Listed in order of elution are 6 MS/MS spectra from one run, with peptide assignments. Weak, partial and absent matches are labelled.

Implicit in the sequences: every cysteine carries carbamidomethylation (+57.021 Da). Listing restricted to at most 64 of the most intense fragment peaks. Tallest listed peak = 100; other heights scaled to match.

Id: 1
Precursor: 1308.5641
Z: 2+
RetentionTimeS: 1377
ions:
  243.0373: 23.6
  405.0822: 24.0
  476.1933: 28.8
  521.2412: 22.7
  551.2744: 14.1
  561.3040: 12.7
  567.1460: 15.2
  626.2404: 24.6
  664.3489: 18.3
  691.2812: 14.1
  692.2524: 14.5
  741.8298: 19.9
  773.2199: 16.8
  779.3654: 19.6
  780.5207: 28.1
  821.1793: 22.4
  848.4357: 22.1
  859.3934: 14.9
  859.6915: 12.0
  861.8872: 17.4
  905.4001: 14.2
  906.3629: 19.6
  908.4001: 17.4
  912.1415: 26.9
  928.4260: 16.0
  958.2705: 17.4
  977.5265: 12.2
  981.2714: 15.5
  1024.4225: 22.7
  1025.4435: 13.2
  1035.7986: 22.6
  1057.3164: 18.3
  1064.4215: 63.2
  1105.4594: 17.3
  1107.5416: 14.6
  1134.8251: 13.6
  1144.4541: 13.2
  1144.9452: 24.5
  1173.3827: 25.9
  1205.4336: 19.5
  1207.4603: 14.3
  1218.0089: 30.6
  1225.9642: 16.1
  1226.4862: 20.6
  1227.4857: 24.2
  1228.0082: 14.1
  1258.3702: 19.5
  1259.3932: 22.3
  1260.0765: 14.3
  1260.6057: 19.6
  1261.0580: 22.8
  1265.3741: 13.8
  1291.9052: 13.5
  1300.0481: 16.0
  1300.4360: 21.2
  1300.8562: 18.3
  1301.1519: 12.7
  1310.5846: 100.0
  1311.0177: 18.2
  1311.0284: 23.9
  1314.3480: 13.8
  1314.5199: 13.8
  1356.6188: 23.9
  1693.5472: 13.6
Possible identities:
1. DTSATSQSVNGS[+79.9663]PQAEQPSLESTSK (prob. 45%)
2. DTSATSQS[+79.9663]VNGSPQAEQPSLESTSK (prob. 5%)
3. DTSATSQSVNGSPQAEQPS[+79.9663]LESTSK (prob. 5%)
4. another sequence or form (prob. 45%)
Localization is not certain.
Marked peaks, taking the likeliest candidate: 551.2744 is y5, 664.3489 is y6, 848.4357 is y8, 476.1933 is b5, 691.2812 is b7, 859.3934 is b9-H2O, 1300.0481 is precursor-NH3^2

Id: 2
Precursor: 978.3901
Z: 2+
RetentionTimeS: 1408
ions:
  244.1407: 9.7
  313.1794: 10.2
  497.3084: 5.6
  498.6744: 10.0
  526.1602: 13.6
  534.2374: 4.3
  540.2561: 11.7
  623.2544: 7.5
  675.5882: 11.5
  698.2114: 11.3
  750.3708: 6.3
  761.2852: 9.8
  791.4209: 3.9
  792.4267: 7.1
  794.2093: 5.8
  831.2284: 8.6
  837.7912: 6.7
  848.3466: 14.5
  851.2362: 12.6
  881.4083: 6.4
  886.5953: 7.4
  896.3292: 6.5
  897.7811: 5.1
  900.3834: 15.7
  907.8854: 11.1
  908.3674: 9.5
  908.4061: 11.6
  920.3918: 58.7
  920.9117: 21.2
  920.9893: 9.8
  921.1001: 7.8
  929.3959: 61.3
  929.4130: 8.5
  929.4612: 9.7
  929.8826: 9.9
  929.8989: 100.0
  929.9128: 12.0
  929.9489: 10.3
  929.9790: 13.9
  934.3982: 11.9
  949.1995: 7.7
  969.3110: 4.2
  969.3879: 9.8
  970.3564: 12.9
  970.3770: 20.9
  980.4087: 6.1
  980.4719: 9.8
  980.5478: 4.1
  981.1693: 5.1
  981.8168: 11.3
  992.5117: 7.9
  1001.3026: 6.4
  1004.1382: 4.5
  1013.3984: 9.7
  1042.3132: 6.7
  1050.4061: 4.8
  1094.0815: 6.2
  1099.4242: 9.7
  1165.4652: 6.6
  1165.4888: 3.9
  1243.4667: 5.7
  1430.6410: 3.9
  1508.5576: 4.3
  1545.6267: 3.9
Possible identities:
1. RSS[+79.9663]DTS[+79.9663]GNEASEIESVK (prob. 35%)
2. RSS[+79.9663]DT[+79.9663]SGNEASEIESVK (prob. 25%)
3. RS[+79.9663]SDTS[+79.9663]GNEASEIESVK (prob. 10%)
4. RS[+79.9663]SDT[+79.9663]SGNEASEIESVK (prob. 10%)
5. another sequence or form (prob. 20%)
Localization is not certain.
Marked peaks, taking the likeliest candidate: 791.4209 is y7, 1545.6267 is y14, 244.1407 is b2, 526.1602 is b4, 794.2093 is b6, 851.2362 is b7, 498.6744 is b9-H3PO4^2, 896.3292 is b16-H2O^2, 929.3959 is precursor-H3PO4^2, 969.3879 is precursor-H2O^2

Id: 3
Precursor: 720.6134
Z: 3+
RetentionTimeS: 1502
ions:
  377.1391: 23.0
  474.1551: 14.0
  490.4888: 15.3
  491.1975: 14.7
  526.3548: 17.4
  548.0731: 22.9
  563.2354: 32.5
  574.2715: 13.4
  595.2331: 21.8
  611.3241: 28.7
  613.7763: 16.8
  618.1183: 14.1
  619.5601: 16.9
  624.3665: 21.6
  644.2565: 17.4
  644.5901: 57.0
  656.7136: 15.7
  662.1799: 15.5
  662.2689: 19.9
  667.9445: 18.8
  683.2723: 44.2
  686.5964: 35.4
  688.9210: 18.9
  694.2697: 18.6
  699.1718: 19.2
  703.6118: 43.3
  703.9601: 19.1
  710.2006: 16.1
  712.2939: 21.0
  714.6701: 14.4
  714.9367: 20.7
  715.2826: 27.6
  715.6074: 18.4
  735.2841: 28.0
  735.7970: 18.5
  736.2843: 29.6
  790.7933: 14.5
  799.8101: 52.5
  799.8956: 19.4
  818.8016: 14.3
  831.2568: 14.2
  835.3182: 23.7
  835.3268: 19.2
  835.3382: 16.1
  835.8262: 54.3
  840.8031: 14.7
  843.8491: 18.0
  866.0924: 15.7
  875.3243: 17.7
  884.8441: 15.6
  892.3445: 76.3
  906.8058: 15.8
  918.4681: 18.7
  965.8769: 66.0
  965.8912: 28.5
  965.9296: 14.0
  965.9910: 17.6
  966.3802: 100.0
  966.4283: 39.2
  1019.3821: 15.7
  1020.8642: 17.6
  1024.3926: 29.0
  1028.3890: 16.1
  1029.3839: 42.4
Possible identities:
1. NDFNAEY[+79.9663]SEY[+79.9663]RDLHAR (prob. 90%)
Matched intensity: 26% | Bonds covered: 7 of 15 | Order taken from the database: N1-D2, S8-R11, D12-R16
Marked peaks: 611.3241 is y5, 613.7763 is y9^2, 735.2841 is y10^2, 799.8101 is y11^2, 835.3268 is y12^2, 892.3445 is y13^2, 595.2331 is y13^3, 965.8769 is y14^2, 644.2565 is y14^3, 377.1391 is b3, 491.1975 is b4, 790.7933 is y11-H2O^2, 474.1551 is b4-NH3, 714.9367 is precursor-NH3^3

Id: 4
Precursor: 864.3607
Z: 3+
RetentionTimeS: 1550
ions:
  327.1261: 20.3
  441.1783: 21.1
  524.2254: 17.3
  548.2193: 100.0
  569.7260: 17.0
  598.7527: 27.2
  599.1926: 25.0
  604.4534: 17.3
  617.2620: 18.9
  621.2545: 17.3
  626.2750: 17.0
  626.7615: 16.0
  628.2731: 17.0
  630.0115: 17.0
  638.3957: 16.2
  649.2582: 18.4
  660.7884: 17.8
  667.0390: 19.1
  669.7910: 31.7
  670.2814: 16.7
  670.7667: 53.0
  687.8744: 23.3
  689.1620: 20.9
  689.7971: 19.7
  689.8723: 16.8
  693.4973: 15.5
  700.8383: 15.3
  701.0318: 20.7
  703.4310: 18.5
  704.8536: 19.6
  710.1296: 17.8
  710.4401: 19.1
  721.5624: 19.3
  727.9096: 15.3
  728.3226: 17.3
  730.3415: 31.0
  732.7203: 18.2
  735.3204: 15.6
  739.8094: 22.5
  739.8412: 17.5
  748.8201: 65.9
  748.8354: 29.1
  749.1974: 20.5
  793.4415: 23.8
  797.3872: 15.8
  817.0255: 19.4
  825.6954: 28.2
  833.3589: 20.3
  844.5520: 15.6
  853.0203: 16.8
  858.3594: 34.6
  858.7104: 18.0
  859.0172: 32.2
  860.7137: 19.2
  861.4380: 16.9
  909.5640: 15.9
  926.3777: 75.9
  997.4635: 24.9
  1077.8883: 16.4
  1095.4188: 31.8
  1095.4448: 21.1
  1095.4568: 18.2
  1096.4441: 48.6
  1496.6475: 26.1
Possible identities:
1. S[+79.9663]RSLSNSNPDISGTPTS[+79.9663]PDDEVR (prob. 40%)
2. SRS[+79.9663]LSNSNPDISGTPTS[+79.9663]PDDEVR (prob. 25%)
3. SRSLS[+79.9663]NSNPDISGTPTS[+79.9663]PDDEVR (prob. 15%)
4. SRSLSNS[+79.9663]NPDISGTPTS[+79.9663]PDDEVR (prob. 10%)
5. another sequence or form (prob. 10%)
Localization is not certain.
Marked peaks, taking the likeliest candidate: 730.3415 is y6, 1095.4448 is y9, 548.2193 is y9^2, 598.7527 is y10^2, 833.3589 is y15^2, 524.2254 is b4, 926.3777 is b8, 569.7260 is b10^2, 626.2750 is b11^2, 669.7910 is b12^2, 1496.6475 is b14, 748.8201 is b14^2, 997.4635 is y9-H3PO4, 617.2620 is b11-H2O^2, 660.7884 is b12-H2O^2, 689.7971 is b13-NH3^2, 858.3594 is precursor-H2O^3

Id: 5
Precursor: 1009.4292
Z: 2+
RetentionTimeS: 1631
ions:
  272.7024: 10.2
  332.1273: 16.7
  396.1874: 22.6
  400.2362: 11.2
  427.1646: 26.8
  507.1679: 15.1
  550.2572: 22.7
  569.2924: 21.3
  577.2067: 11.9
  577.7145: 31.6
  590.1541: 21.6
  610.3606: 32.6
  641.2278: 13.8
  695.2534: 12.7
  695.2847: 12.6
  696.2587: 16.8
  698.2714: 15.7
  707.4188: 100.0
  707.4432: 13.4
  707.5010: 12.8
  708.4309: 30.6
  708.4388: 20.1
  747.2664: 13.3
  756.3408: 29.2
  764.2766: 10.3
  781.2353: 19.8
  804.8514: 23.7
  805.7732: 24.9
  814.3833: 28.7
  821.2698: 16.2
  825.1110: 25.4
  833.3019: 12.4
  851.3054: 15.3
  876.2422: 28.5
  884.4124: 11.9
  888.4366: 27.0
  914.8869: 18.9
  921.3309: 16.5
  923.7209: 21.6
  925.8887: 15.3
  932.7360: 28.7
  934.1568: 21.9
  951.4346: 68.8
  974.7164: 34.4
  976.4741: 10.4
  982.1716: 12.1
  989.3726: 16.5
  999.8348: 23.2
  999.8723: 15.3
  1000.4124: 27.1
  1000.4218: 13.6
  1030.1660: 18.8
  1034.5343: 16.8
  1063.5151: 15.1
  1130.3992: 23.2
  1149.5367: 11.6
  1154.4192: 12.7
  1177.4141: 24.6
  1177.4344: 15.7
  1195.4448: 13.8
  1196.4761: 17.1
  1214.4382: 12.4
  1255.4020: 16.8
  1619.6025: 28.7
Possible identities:
1. EDFDSTSSSSST[+79.9663]PPLQPR (prob. 70%)
2. EDFDSTSSSSS[+79.9663]TPPLQPR (prob. 10%)
3. EDFDSTSSSS[+79.9663]STPPLQPR (prob. 5%)
4. EDFDSTSSS[+79.9663]SSTPPLQPR (prob. 5%)
Localization is not certain.
Marked peaks, taking the likeliest candidate: 400.2362 is y3, 610.3606 is y5, 707.4188 is y6, 888.4366 is y7, 1149.5367 is y10, 756.3408 is y14^2, 507.1679 is b4, 695.2534 is b6, 1130.3992 is b11, 804.8514 is y15-H2O^2, 764.2766 is b7-H2O, 851.3054 is b8-H2O, 1000.4218 is precursor-H2O^2

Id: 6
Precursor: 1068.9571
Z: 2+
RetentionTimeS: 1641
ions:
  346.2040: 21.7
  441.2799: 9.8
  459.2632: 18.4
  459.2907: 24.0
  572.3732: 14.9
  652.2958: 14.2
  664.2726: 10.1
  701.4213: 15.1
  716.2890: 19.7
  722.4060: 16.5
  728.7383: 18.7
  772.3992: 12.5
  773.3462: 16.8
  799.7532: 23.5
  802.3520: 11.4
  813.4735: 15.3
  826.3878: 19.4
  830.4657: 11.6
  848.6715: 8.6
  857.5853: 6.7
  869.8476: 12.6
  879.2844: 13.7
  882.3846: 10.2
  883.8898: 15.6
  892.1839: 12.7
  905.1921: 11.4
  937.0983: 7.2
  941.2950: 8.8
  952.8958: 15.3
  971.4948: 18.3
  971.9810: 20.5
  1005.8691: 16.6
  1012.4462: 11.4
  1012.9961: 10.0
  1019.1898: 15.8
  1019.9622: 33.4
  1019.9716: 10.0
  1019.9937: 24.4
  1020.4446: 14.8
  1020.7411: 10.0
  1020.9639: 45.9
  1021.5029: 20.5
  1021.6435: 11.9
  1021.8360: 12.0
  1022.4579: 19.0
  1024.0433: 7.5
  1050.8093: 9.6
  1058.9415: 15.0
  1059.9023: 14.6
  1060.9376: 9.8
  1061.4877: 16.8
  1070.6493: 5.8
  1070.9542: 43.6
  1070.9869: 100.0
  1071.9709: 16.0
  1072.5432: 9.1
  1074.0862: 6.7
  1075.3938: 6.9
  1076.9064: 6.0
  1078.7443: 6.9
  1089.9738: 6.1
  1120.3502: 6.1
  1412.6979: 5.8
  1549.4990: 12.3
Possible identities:
1. S[+79.9663]LKESEQES[+79.9663]EEEILAQK (prob. 45%)
2. S[+79.9663]LKES[+79.9663]EQESEEEILAQK (prob. 30%)
3. SLKES[+79.9663]EQES[+79.9663]EEEILAQK (prob. 15%)
Localization is not certain.
Marked peaks, taking the likeliest candidate: 346.2040 is y3, 459.2907 is y4, 572.3732 is y5, 701.4213 is y6, 830.4657 is y7, 441.2799 is y4-H2O, 1019.9622 is precursor-H3PO4^2

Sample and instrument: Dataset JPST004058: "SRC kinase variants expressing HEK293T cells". Species sampled: Homo sapiens. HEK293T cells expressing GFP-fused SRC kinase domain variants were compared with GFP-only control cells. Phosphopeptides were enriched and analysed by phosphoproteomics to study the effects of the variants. Sample details: strain: HEK293T; material: cell lysate; extract: TiO2 phosphopeptide enrichment. Peptides were produced with trypsin as the protease.